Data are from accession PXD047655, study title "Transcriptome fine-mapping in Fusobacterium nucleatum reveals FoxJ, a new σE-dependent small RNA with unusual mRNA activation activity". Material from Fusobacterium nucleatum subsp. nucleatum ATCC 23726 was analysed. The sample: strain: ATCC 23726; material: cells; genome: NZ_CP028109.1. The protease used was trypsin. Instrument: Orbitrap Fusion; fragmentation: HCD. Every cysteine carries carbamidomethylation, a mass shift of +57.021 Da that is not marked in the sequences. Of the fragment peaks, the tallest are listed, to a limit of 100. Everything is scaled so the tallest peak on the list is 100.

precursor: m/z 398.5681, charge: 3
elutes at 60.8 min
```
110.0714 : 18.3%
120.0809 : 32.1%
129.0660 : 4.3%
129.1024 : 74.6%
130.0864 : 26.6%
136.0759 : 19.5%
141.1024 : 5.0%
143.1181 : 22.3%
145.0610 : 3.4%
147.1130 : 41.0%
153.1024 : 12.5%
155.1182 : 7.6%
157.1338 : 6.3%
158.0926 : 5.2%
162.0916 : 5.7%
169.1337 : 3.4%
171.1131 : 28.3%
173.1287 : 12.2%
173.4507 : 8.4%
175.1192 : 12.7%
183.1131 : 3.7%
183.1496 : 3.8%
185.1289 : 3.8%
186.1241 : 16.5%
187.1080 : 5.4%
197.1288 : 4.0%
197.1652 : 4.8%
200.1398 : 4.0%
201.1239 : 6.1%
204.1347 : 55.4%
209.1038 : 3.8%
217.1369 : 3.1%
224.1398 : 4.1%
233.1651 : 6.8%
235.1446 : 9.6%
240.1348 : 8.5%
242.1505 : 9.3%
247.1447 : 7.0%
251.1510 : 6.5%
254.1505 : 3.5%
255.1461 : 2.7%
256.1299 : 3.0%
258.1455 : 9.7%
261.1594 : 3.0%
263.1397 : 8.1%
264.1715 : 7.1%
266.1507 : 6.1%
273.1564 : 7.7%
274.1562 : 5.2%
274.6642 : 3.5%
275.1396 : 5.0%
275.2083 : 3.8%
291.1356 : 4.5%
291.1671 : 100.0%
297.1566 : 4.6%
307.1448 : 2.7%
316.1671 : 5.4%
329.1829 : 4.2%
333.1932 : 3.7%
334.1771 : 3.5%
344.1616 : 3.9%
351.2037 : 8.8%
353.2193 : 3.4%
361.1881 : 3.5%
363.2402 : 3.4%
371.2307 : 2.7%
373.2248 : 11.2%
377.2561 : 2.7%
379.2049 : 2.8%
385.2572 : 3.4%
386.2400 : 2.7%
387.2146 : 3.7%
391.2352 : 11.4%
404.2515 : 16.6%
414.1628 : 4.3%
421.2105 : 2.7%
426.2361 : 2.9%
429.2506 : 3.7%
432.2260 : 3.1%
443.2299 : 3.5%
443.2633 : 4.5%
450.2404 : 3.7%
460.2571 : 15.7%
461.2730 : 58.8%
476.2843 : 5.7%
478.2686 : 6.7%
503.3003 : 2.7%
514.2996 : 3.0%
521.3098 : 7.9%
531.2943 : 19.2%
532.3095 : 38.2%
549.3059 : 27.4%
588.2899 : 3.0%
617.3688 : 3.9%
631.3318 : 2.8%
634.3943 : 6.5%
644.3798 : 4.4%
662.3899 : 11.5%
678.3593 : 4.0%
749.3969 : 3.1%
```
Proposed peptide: KYVASLAGLSGK
Estimated confidence: confident, 98%
Alternatives: nothing close
Calculated mass: 1192.6816 Da; Precursor mass error: +0.8 ppm; Bond coverage: 8 of 11; Source protein: ABC transporter, substrate-binding protein, family 5 (dppA, D5RB36); Residues: 389-400; Precursor neutral mass: 1192.682 Da
Marked peaks: [(147.11, "y1"), (204.13, "y2"), (291.17, "y3"), (404.25, "y4"), (461.27, "y5"), (532.31, "y6"), (391.24, "b3"), (549.31, "b5"), (662.39, "b6"), (129.10, "y1-H2O"), (130.09, "y1-NH3"), (186.12, "y2-H2O"), (187.11, "y2-NH3"), (273.16, "y3-H2O"), (386.24, "y4-H2O"), (443.26, "y5-H2O"), (514.30, "y6-H2O"), (258.15, "y6-NH3++"), (274.16, "b2-H2O"), (275.14, "b2-NH3"), (373.22, "b3-H2O"), (531.29, "b5-H2O"), (266.15, "b5-H2O++"), (644.38, "b6-H2O"), (387.21, "b8-NH3++"), (264.17, "a2"), (363.24, "a3"), (521.31, "a5"), (634.39, "a6"), (129.07, "int. AG"), (143.12, "int. VA-CO"), (145.06, "int. SG"), (157.13, "int. LA-CO"), (171.11, "int. VA"), (173.13, "int. SL-CO"), (183.11, "int. SL-H2O"), (185.13, "int. LA"), (201.12, "int. SL"), (235.14, "int. YV-CO"), (242.15, "int. LAG"), (263.14, "int. YV"), (329.18, "int. SLAG"), (334.18, "int. YVA"), (371.23, "int. VASL"), (421.21, "int. YVAS"), (136.08, "imm. Y")]